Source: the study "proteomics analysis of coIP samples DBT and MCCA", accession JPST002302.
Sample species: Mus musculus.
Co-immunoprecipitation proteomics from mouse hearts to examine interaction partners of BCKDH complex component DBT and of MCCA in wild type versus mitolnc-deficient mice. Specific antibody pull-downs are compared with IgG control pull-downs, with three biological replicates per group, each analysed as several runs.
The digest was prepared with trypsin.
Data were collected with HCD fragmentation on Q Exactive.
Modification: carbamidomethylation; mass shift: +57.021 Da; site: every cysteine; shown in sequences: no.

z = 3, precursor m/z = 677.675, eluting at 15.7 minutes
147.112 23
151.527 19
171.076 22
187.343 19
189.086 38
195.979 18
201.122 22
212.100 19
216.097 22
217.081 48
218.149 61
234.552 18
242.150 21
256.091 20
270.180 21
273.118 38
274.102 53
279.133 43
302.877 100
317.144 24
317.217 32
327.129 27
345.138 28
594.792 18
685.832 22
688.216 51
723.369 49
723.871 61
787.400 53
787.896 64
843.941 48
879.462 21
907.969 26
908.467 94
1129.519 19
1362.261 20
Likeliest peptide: SQ(+0.98)GAIQGRPPYAASAEEVAK [85%]
Formula: C87H139N25O31 | Bonds covered: 8 of 19 | Residues the ladder does not order: S1-Q2, G7-E17
Peak labels: 147.112 y(1) | 189.086 a(2) | 201.122 y(2)-NH3 | 217.081 b(2) | 218.149 y(2) | 242.150 int. IQ | 256.091 b(3)-H2O | 274.102 b(3) | 317.144 a(4) | 317.217 y(3) | 327.129 b(4)-H2O | 345.138 b(4) | 723.369 y(14)++ | 723.871 y(14)++ iso1 | 787.400 y(15)++ | 787.896 y(15)++ iso1 | 843.941 y(16)++ | 879.462 y(17)++ | 907.969 y(18)++